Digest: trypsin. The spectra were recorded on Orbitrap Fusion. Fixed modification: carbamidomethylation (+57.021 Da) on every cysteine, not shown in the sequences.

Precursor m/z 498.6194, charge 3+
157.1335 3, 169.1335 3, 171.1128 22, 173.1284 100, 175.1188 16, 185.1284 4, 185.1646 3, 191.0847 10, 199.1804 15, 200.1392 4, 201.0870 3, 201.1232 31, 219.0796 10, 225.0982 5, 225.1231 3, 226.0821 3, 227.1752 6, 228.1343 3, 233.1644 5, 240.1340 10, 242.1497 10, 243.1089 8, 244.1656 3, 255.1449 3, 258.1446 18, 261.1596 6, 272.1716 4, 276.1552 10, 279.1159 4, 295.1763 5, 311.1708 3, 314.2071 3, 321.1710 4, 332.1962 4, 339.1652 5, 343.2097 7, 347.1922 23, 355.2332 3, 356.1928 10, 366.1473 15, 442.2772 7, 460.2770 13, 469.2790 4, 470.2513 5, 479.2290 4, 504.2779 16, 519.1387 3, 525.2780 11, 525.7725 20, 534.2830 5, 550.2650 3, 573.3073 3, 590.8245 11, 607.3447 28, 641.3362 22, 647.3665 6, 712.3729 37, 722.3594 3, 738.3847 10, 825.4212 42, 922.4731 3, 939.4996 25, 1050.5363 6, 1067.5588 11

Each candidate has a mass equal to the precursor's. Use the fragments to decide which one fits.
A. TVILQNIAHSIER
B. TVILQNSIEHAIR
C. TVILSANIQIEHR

Answer: A, TVILQNIAHSIER. Counting the matched b and y ions gives 13 for A, 9 for B and 7 for C.

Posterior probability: 0.99
Interpreted peaks: 157.1335 (int(IA-CO)), 173.1284 (a2), 175.1188 (y1), 185.1284 (int(IA)), 199.1804 (int(IL-CO)), 200.1392 (int(NI-CO)), 201.1232 (b2), 225.0982 (int(HS)), 227.1752 (int(IL)), 228.1343 (int(NI)), 242.1497 (int(LQ)), 243.1089 (int(QN)), 314.2071 (b3), 321.1710 (y5 2+), 355.2332 (int(ILQ)), 356.1928 (int(LQN)), 469.2790 (int(ILQN)), 470.2513 (y8 2+), 504.2779 (y4), 525.2780 (y9-H2O 2+), 525.7725 (y9-NH3 2+), 534.2830 (y9 2+), 590.8245 (y10 2+), 641.3362 (y5), 647.3665 (y11 2+), 712.3729 (y6), 922.4731 (y8-NH3), 939.4996 (y8), 1050.5363 (y9-NH3), 1067.5588 (y9)